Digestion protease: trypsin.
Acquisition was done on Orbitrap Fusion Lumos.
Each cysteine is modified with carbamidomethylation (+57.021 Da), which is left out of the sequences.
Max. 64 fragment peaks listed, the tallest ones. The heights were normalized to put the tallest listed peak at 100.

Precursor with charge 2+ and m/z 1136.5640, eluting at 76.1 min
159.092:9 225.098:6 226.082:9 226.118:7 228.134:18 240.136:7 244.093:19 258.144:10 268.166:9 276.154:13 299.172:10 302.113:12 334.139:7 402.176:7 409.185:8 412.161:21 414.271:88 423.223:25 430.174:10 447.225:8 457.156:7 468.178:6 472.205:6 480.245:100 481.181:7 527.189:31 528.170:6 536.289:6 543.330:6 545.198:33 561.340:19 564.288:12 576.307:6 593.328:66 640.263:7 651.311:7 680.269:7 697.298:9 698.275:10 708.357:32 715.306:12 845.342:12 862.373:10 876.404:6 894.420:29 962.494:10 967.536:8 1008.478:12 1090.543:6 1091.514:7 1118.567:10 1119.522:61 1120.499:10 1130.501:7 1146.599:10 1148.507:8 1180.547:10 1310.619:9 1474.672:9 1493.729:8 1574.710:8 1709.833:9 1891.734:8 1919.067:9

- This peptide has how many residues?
  21 residues.

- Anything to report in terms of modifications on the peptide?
  No, none.

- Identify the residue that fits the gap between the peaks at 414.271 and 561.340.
  The gap equals 147.069 and corresponds to phenylalanine (F), which has a residue mass of 147.068.

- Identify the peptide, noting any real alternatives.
  GVAAQHSQDLTAMYTHFPGLK
Probability: 0.99

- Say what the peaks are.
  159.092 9 none
225.098 6 none
226.082 9 none
226.118 7 none
228.134 18 b3
240.136 7 none
244.093 19 none
258.144 10 none
268.166 9 internal PGL
276.154 13 none
299.172 10 b4
302.113 12 none
334.139 7 none
402.176 7 internal YTH
409.185 8 none
412.161 21 none
414.271 88 y4
423.223 25 none
430.174 10 none
447.225 8 none
457.156 7 none
468.178 6 none
472.205 6 none
480.245 100 none
481.181 7 none
527.189 31 none
528.170 6 none
536.289 6 a6
543.330 6 none
545.198 33 none
561.340 19 y5
564.288 12 b6
576.307 6 none
593.328 66 none
640.263 7 none
651.311 7 b7
680.269 7 none
697.298 9 none
698.275 10 none
708.357 32 none
715.306 12 none
845.342 12 none
862.373 10 none
876.404 6 b9-H2O
894.420 29 b9
962.494 10 y8
967.536 8 none
1008.478 12 none
1090.543 6 b11-H2O
1091.514 7 b11-NH3
1118.567 10 none
1119.522 61 none
1120.499 10 none
1130.501 7 none
1146.599 10 y10-H2O
1148.507 8 none
1180.547 10 none
1310.619 9 b13
1474.672 9 none
1493.729 8 y13
1574.710 8 b15
1709.833 9 none
1891.734 8 none
1919.067 9 none

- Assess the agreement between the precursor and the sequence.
  The calculated m/z is 1136.5626, so the error is +1.2 ppm.

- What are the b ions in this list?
  b3, b4, b6, b7, b9, b13 and b15.

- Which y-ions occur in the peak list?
  y4, y5, y8 and y13.